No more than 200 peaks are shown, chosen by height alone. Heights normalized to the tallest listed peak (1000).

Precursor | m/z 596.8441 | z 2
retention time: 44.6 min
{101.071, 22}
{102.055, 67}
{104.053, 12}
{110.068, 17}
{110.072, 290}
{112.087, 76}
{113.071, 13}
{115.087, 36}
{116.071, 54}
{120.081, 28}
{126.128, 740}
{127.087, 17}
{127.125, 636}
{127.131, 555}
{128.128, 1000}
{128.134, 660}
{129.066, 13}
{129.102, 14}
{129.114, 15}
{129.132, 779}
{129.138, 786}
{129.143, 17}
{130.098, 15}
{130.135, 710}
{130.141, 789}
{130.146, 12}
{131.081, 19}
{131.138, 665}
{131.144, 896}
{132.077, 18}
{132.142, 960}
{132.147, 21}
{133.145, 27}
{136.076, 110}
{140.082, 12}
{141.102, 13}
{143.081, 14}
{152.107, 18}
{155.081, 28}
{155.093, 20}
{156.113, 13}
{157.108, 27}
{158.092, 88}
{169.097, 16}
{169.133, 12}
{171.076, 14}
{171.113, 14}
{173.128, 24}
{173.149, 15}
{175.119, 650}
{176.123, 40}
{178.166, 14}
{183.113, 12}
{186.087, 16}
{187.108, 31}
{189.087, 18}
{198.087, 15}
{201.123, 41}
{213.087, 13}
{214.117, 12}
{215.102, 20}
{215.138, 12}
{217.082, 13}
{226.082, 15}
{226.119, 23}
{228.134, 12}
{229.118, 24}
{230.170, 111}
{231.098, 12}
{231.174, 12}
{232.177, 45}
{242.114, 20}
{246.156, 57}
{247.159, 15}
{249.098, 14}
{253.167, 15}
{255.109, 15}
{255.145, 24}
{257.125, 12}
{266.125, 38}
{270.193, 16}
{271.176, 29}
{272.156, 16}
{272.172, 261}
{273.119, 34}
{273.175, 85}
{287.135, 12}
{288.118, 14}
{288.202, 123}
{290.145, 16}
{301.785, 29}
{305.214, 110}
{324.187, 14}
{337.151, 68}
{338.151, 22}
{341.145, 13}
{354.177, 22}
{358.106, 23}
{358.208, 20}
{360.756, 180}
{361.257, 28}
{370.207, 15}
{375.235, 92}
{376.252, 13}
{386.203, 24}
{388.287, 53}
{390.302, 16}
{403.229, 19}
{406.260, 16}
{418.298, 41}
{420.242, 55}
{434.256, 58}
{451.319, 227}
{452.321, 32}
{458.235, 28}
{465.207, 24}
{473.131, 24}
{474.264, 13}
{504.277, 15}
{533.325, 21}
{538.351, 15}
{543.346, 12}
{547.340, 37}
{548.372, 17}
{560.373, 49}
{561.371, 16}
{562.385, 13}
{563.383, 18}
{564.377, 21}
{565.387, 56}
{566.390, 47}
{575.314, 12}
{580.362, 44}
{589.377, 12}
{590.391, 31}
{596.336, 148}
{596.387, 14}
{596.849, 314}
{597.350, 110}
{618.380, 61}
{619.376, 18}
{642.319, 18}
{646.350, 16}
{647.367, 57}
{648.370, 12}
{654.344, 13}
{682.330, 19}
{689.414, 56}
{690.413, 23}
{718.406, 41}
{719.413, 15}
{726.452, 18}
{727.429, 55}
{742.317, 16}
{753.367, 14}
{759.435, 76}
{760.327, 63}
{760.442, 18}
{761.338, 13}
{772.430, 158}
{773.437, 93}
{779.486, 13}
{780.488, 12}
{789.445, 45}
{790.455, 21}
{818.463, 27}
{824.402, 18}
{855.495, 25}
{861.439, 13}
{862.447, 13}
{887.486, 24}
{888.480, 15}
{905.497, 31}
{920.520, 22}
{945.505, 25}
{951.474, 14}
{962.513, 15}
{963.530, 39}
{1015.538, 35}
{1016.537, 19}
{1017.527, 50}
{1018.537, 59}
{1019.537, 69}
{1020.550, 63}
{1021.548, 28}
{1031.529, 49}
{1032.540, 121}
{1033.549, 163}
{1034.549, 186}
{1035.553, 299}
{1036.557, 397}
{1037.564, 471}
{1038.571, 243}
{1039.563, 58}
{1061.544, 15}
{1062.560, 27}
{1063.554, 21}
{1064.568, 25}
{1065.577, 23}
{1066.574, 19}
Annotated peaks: 175.119 y1 | 288.202 y2 | 375.235 y3 | 504.277 y4 | 575.314 y5 | 646.350 y6 | 759.435 y7 | 434.256 b1 | 547.340 b2 | 618.380 b3 | 689.414 b4 | 818.463 b5 | 905.497 b6 | 157.108 y1-H2O | 158.092 y1-NH3 | 270.193 y2-H2O | 271.176 y2-NH3 | 358.208 y3-NH3 | 887.486 b6-H2O | 406.260 a1 | 596.849 precursor++ | 288.118 int. AES | 102.055 imm. E | 112.087 imm. R-NH3 | 129.114 imm. R | 305.214 cleaved tag | 126.128 reporter ion | 127.125 reporter ion | 127.131 reporter ion | 128.128 reporter ion | 128.134 reporter ion | 129.132 reporter ion | 129.138 reporter ion | 129.143 reporter ion | 130.135 reporter ion | 130.141 reporter ion | 130.146 reporter ion | 131.138 reporter ion | 131.144 reporter ion | 132.142 reporter ion | 132.147 reporter ion | 133.145 reporter ion | 176.123 y1 isotope | 597.350 precursor++ isotope | 690.413 b4 isotope | 760.442 y7 isotope
Top candidate: [+304.2071]-ELAAESLR - high, 99%
Mods: a TMTpro tag on the N-terminus
Elemental formula: C45[13C]7H90N12[15N]2O17
Theoretical neutral mass: 1191.6784 Da
Mass error: -4.0 ppm
Matched intensity: 63%
Bond coverage: 7 of 7
Neutral mass: 1191.674 Da
Order taken from the database: none

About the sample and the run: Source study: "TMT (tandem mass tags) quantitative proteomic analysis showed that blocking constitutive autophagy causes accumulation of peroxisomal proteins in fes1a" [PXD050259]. The sample material stems from Arabidopsis thaliana. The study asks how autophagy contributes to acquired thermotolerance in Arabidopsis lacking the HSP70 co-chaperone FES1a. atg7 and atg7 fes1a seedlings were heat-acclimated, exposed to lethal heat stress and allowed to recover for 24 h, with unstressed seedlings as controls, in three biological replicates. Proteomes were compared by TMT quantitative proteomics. The digesting enzyme was trypsin. Fragmentation: HCD; instrument: Q Exactive HF.